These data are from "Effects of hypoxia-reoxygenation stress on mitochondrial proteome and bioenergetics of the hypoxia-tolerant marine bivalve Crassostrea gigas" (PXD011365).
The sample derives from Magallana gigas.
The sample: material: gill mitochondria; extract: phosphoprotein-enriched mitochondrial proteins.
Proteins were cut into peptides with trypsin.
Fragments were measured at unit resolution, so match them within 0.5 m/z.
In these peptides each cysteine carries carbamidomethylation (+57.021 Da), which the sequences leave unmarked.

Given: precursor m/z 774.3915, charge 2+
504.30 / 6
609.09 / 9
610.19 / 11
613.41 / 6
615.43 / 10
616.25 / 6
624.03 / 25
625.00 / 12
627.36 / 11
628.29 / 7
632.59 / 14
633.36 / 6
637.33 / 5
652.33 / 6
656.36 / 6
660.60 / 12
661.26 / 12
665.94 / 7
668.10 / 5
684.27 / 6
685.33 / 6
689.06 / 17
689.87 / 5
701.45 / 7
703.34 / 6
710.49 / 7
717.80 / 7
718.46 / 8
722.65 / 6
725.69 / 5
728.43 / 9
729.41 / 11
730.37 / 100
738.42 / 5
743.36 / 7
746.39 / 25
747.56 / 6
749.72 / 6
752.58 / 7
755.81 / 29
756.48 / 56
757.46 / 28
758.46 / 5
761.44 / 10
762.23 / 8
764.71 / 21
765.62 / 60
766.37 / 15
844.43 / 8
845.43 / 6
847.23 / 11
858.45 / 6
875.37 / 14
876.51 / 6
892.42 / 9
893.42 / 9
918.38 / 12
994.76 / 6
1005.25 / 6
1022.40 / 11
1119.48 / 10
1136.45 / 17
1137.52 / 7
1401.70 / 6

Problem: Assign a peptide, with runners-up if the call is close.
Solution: LGIQNFNEQNKDK
P(correct): 99%

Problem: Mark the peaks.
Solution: 765.62 p-H2O++, 1136.45 y9, 875.37 y7, 1022.40 y8, 1119.48 y9-NH3, 761.44 y6, 1137.52 y9 isotope, 743.36 y6-H2O, 717.80 y12++, 1401.70 b12, 656.36 b6-NH3, 504.30 y4, 876.51 y7 isotope

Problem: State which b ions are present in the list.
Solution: b12.